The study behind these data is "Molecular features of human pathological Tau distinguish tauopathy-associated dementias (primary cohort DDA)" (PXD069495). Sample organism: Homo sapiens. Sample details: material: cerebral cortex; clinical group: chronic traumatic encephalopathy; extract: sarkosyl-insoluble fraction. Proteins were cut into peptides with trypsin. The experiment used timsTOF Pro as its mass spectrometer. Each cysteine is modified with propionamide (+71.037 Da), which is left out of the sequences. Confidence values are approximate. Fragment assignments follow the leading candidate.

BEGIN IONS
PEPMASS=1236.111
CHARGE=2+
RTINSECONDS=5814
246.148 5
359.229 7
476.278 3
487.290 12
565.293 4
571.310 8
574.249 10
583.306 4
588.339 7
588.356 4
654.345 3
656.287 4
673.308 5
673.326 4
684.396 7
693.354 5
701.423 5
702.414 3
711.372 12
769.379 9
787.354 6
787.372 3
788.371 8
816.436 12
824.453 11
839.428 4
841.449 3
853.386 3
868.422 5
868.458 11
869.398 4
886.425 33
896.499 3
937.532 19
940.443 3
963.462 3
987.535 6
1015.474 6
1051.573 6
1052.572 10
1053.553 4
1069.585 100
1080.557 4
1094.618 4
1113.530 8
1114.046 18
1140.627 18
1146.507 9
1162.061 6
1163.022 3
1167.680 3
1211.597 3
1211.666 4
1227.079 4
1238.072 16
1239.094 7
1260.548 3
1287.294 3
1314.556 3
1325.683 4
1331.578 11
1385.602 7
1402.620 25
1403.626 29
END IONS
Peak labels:
- y2, 246.148
- y3, 359.229
- y4, 487.290
- y5-NH3, 571.310
- b6, 574.249
- internal-PGVDLT, 583.306
- y5, 588.339
- b7-NH3, 656.287
- b7, 673.308
- y6-NH3, 684.396
- y6, 701.423
- b8, 787.354
- y7, 816.436
- b9-H2O, 868.422
- b9-NH3, 869.398
- b9, 886.425
- b10, 1015.474
- y10-H2O, 1051.573
- y10-NH3, 1052.572
- y10, 1069.585
- y11, 1140.627
- b11, 1146.507
- y12, 1211.666
- precursor-H2O++, 1227.079
- b12, 1260.548
- b13-NH3, 1314.556
- y13, 1325.683
- b13, 1331.578
- b14-NH3, 1385.602
- b14, 1402.620
- b14 iso1, 1403.626
Peptide: NVSTGDVNVEMNAAPGVDLTQLLN 99%
Elemental formula: C103H171N29O39S
Monoisotopic mass: 2470.2010 Da
Matched intensity: 65%
Backbone bonds with an ion: 15 of 23
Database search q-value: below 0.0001
Protein match: Keratin, type I cytoskeletal 10 (KRT10, P13645)
Location: 296-319
Observed mass: 2470.207 Da
Specificity: one end was not made by the enzyme